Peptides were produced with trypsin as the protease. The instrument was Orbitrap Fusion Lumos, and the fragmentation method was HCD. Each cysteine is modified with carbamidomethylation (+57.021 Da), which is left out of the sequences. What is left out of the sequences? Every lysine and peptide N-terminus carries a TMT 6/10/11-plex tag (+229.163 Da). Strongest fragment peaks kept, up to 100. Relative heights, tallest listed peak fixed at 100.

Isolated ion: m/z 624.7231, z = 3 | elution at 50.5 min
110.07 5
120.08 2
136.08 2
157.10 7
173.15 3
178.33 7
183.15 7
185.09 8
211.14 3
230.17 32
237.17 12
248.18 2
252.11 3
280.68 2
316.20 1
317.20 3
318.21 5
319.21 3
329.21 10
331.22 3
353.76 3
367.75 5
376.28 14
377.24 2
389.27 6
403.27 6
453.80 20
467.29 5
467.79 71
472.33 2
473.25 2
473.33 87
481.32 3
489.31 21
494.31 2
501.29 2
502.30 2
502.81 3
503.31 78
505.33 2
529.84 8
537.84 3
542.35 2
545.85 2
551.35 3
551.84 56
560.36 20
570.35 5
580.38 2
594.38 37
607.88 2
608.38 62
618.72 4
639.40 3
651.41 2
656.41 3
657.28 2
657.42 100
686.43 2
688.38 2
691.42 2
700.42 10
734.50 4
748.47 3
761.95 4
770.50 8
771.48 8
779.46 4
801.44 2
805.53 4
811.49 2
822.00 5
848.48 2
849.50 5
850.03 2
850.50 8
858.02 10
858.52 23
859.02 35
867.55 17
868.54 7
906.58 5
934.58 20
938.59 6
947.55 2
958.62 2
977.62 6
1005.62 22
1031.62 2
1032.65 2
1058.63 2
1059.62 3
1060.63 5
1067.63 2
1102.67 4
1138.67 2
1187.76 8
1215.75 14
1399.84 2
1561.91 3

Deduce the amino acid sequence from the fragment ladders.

Precursor m/z 624.7231, charge 3+, neutral mass 1871.147 Da.

y series, reading in from the C-terminus, initial value water plus a proton (19.018):
y1 376.28: +357.26 = K(+229.16)
y2 473.33: +97.05 = P
y3 560.36: +87.03 = S
y4 657.42: +97.06 = P
y5 770.50: +113.08 = L/I
y6 867.55: +97.05 = P
y7 938.59: +71.04 = A
y8 1067.63: +129.04 = E
y9 1138.67: +71.04 = A
MH+ - last y ion: 733.48 = perhaps F + K(+229.16), after taking off the terminal +229.16 (order unknown)

b series (read from the N-terminus; start 1.007, a proton):
b1 377.24: +376.23 = F with the terminal +229.16
b2 734.50: +357.26 = K(+229.16)
b3 805.53: +71.03 = A
b4 934.58: +129.05 = E
b5 1005.62: +71.04 = A
b6 1102.67: +97.05 = P
b7 1215.75: +113.08 = L/I
b9 1399.84: +184.09 = perhaps P + S (order unknown)
From the last b ion up to MH+ less water: 454.30 = perhaps K(+229.16) + P (order unknown)

The peptide matched here is FKAEAPLPSPK; its mass is calculated as 1871.149 Da. The ladders do not distinguish L from I.

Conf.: secure
Labelled peaks:
y1 376.28
y2 473.33
y2²⁺ 237.17
y3 560.36
y3²⁺ 280.68
y4 657.42
y4²⁺ 329.21
y5 770.50
y6 867.55
y7 938.59
y8 1067.63
y9 1138.67
y10²⁺ 748.47
b1 377.24
b2 734.50
b2²⁺ 367.75
b3 805.53
b3²⁺ 403.27
b4 934.58
b4²⁺ 467.79
b5 1005.62
b5²⁺ 503.31
b6 1102.67
b6²⁺ 551.84
b7 1215.75
b7²⁺ 608.38
b9 1399.84
b9²⁺ 700.42
y3-H2O 542.35
y4-H2O 639.40
b5-H2O²⁺ 494.31
b9-H2O²⁺ 691.42
a4 906.58
a5 977.62
a7 1187.76
p-H2O³⁺ 618.72
internal PS-CO 157.10
internal PL-CO 183.15
internal PS 185.09
internal PL 211.14
imm(F) 120.08
whole tag 230.17